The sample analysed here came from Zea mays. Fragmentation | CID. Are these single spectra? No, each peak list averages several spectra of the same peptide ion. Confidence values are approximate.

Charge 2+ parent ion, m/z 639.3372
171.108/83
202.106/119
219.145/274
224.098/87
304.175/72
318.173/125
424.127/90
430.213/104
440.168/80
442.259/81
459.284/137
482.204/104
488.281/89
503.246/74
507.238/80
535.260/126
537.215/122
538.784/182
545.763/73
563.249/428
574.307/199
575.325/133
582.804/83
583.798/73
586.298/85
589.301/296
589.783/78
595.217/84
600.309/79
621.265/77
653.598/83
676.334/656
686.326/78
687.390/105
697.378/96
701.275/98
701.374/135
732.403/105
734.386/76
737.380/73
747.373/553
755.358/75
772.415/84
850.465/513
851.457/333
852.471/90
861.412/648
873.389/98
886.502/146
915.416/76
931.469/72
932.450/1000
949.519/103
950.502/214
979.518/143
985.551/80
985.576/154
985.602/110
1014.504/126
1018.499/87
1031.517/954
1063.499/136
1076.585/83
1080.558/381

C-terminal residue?
R = arginine.

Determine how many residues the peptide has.
11 residues in total.

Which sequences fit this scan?
VFVANALEMQR (confidence 99%)

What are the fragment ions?
171.108 [int. VA], 219.145 [a2], 318.173 [int. FVA], 563.249 [y4], 676.334 [y5], 747.373 [y6], 861.412 [y7], 915.416 [y8-NH3], 932.450 [y8], 1014.504 [y9-NH3], 1031.517 [y9]

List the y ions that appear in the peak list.
y4, y5, y6, y7, y8 and y9.

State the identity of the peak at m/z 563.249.
At m/z 563.249 the ion is y4, which denotes the last 4 residues (EMQR), charge 1+.